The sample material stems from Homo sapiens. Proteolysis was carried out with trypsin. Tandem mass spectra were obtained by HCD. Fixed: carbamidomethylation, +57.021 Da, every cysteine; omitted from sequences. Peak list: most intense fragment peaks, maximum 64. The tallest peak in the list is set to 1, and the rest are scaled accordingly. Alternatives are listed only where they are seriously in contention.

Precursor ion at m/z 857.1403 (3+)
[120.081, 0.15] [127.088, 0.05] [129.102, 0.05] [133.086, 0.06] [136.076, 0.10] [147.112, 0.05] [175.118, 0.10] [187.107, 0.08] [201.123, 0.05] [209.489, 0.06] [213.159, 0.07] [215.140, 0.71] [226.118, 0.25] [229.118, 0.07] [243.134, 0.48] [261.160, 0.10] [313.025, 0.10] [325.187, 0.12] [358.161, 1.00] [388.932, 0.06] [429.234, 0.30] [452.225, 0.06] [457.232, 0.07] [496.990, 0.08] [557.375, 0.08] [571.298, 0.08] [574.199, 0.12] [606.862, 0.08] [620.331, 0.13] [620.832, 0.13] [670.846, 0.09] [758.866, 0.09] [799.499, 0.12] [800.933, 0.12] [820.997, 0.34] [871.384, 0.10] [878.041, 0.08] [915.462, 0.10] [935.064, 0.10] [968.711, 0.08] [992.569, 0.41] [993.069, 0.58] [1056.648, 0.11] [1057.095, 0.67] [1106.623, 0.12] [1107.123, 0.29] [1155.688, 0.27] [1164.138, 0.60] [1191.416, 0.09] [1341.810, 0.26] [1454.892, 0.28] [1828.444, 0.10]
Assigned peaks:
175.118  y1 +R
557.375  y5
799.499  y7 +EI
1056.648  y9 +EK
1155.688  y10 +V
1341.810  y12 +SV
1454.892  y13 +I
820.997  y15++ +SV
935.064  y17++ +DI
992.569  y18++ +D
1057.095  y19++ +E
1106.623  y20++ +V
1164.138  y21++ +D
243.134  b2 +LE
358.161  b3 +D
457.232  b4 +V
215.140  a2
429.234  a4
187.107  int. SV
201.123  int. IS
213.159  int. VI
229.118  int. VE
993.069  y18++ isotope
1107.123  y20++ isotope
ID: LEDVEDDISVISVVEKEILAVVR, very strong, 99%
Modifications: none
Formula: C113H193N27O40
Calculated mass: 2568.3898 Da
Explained intensity: 73%
Cleavages seen: 13 of 22
Measured neutral mass: 2568.399 Da
Order taken from the database: L1-E2, D7-I8, S9-V10, S12-V13, E15-K16, E17-I18, L19-V22